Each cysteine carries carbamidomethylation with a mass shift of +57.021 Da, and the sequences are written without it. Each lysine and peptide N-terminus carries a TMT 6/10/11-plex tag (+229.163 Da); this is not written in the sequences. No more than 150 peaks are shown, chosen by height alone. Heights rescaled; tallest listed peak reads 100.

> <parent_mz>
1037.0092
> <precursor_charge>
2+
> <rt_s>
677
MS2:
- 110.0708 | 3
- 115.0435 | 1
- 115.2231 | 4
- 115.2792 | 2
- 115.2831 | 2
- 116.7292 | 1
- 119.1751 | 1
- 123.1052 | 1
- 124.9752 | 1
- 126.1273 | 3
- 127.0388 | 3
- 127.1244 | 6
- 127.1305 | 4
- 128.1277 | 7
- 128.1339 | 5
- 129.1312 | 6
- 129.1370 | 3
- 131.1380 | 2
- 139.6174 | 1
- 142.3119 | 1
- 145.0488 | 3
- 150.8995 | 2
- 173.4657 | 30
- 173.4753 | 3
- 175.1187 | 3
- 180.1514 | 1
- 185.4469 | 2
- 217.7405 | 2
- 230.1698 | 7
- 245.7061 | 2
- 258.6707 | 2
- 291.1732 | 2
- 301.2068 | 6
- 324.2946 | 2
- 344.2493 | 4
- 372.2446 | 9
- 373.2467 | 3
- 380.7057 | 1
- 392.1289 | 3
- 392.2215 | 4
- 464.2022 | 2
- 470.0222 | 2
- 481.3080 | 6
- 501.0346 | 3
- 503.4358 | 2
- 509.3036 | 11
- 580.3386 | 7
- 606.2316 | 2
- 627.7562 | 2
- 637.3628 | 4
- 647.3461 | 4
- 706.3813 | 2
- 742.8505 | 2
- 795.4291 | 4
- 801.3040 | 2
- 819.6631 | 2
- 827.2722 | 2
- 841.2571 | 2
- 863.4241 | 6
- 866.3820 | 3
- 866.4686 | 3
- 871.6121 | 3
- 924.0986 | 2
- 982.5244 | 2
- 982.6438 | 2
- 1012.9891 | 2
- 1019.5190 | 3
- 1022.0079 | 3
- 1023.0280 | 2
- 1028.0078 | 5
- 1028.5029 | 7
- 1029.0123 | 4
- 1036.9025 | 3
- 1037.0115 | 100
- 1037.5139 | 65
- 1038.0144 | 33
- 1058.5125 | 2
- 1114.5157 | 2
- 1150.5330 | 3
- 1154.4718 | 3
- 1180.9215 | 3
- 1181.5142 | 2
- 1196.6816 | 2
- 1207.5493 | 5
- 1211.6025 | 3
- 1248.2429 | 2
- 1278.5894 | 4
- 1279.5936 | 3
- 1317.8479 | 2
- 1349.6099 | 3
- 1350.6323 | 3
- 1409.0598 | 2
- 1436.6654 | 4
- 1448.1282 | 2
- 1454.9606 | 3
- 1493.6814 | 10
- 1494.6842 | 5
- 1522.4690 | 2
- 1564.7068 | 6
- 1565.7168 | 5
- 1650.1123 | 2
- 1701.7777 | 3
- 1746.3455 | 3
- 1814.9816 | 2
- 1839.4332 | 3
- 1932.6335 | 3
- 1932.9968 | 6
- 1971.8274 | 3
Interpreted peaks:
- 175.1187: y1
- 647.3461: y6
- 863.4241: y8
- 1150.5330: y11
- 1207.5493: y12
- 1278.5894: y13
- 1436.6654: y15
- 1493.6814: y16
- 1564.7068: y17
- 1701.7777: y18
- 301.2068: b1
- 372.2446: b2
- 509.3036: b3
- 580.3386: b4
- 637.3628: b5
- 795.4291: b7
- 866.4686: b8
- 706.3813: b6-H2O
- 344.2493: a2
- 481.3080: a3
- 1028.0078: p-H2O^2
- 1037.0115: p^2
- 110.0708: imm(H)
- 230.1698: cleaved tag
- 126.1273: reporter ion
- 127.1244: reporter ion
- 127.1305: reporter ion
- 128.1277: reporter ion
- 128.1339: reporter ion
- 129.1312: reporter ion
- 129.1370: reporter ion
- 131.1380: reporter ion
- 373.2467: b2 13C
- 1028.5029: p-H2O^2 13C
- 1029.0123: p-H2O^2 13C2
- 1037.5139: p^2 13C
- 1038.0144: p^2 13C2
- 1279.5936: y13 13C
- 1494.6842: y16 13C
- 1565.7168: y17 13C
Possible identities: {"AAHAGSAAGSAESETGSVQR": "very strong"}
Modifications: only the fixed ones; Calculated mass: 2072.0086 Da; Mass error: -2.3 ppm; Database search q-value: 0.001; Organism: Chaetomium thermophilum; Observed mass: 2072.004 Da; Order taken from the database: S6-A7, S10-E12, S13-E14, T15-Q19

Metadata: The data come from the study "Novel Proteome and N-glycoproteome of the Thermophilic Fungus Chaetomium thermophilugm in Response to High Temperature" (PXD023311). Sample from Thermochaetoides thermophila. The sample: strain: CGMCC 3.17990; material: mycelium; medium: CCM medium; time: 3 days growth; temperature: 30, 50 and 55 °C mixed in one TMT set; fraction: 1. Peptides were produced with trypsin as the protease. Instrument: Q Exactive Plus; fragmentation: HCD.